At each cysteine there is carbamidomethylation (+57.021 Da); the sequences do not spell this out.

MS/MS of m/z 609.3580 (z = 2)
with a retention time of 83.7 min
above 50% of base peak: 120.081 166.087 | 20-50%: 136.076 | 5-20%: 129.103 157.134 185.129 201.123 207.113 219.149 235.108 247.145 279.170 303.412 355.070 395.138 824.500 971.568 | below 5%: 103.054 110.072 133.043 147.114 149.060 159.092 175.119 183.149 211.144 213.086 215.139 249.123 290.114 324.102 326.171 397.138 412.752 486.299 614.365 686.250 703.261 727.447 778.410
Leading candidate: FVFPLQTIPR (confidence 99%)
Precursor error: +3.8 ppm
Intensity explained: 43%
Protein: Solute carrier organic anion transporter family member 2A1 (Slco2a1, Q9EPT5)
Annotation: 175.119 (y1 +R), 486.299 (y4 +TIP), 614.365 (y5 +Q), 727.447 (y6 +L), 824.500 (y7 +P), 412.752 (y7²⁺), 971.568 (y8 +F), 247.145 (b2 +FV), 219.149 (a2), 183.149 (int. PL-CO), 211.144 (int. PL), 215.139 (int. TI), 120.081 (immonium F)

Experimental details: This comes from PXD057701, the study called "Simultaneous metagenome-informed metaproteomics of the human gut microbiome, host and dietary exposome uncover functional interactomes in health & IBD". Organisms in this study: Homo sapiens and Mus musculus. The digest was prepared with trypsin. Fragmentation used: HCD.